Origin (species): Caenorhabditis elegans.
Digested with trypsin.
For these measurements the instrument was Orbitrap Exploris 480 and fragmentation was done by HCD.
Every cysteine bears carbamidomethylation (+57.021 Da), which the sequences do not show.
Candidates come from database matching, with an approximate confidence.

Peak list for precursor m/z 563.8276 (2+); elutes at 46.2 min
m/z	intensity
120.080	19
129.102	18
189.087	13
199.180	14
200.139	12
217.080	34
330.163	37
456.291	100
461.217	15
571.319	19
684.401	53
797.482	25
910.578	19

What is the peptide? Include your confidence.
TDLLLDPAIR
Confidence: very high

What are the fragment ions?
a2: 189.087
b2: 217.080
b3: 330.163
y4: 456.291
y5: 571.319
y6: 684.401
y7: 797.482
y8: 910.578

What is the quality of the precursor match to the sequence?
Error in ppm: +1.1 (calculated m/z 563.8270).

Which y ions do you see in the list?
y4, y5, y6, y7 and y8.

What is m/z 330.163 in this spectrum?
Peak at m/z 330.163, assigned b3: the first 3 residues (TDL), charge 1+.